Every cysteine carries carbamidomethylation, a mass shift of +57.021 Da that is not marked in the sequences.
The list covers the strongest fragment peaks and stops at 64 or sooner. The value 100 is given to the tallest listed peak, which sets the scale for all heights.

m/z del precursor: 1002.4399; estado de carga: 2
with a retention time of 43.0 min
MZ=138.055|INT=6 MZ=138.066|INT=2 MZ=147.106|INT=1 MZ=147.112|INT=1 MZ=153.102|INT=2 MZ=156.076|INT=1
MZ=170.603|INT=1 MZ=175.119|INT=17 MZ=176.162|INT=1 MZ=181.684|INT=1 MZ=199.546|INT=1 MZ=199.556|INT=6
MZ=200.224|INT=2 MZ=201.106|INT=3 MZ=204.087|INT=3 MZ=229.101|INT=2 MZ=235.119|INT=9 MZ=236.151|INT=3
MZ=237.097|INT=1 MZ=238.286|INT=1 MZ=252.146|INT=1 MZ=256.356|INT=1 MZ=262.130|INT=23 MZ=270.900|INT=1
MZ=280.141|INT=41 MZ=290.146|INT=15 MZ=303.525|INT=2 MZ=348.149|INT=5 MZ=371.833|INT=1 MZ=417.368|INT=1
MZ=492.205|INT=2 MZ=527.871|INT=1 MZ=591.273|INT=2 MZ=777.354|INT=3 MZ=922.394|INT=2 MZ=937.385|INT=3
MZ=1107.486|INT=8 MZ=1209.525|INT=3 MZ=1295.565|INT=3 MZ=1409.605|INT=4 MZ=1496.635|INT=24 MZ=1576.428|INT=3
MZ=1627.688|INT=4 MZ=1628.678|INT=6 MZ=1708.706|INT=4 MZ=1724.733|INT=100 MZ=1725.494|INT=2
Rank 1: AAHPMSNSTGLCWVSDDR
Certainty: 0.99
Other contenders: none
Mods: only the fixed ones
Intensity explained: 83%
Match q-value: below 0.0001
Protein match: WD-repeat protein, putative (A0A3Q0KHR2)
Order taken from the database: A1-H3, S8-T9, G10-L11, S15-D16
Fragment annotation:
MZ=138.055|INT=6[unknown] MZ=138.066|INT=2[unknown] MZ=147.106|INT=1[unknown] MZ=147.112|INT=1[unknown] MZ=153.102|INT=2[unknown] MZ=156.076|INT=1[unknown]
MZ=170.603|INT=1[unknown] MZ=175.119|INT=17[y1] MZ=176.162|INT=1[unknown] MZ=181.684|INT=1[unknown] MZ=199.546|INT=1[unknown] MZ=199.556|INT=6[unknown]
MZ=200.224|INT=2[unknown] MZ=201.106|INT=3[int(PM-CO)] MZ=204.087|INT=3[unknown] MZ=229.101|INT=2[int(PM)] MZ=235.119|INT=9[int(HP)] MZ=236.151|INT=3[unknown]
MZ=237.097|INT=1[unknown] MZ=238.286|INT=1[unknown] MZ=252.146|INT=1[a3] MZ=256.356|INT=1[unknown] MZ=262.130|INT=23[b3-H2O] MZ=270.900|INT=1[unknown]
MZ=280.141|INT=41[b3] MZ=290.146|INT=15[y2] MZ=303.525|INT=2[unknown] MZ=348.149|INT=5[unknown] MZ=371.833|INT=1[unknown] MZ=417.368|INT=1[unknown]
MZ=492.205|INT=2[y4] MZ=527.871|INT=1[unknown] MZ=591.273|INT=2[y5] MZ=777.354|INT=3[y6] MZ=922.394|INT=2[y16-H2O^2+] MZ=937.385|INT=3[y7]
MZ=1107.486|INT=8[y9] MZ=1209.525|INT=3[b12-H2O] MZ=1295.565|INT=3[y11] MZ=1409.605|INT=4[y12] MZ=1496.635|INT=24[y13] MZ=1576.428|INT=3[unknown]
MZ=1627.688|INT=4[y14] MZ=1628.678|INT=6[y14 M+1] MZ=1708.706|INT=4[unknown] MZ=1724.733|INT=100[y15] MZ=1725.494|INT=2[unknown]

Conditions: The sample is from Schistosoma mansoni. The sample: material: esophageal fragment; time: adult, 45 days after mouse infection. Digestion of the proteins employed trypsin.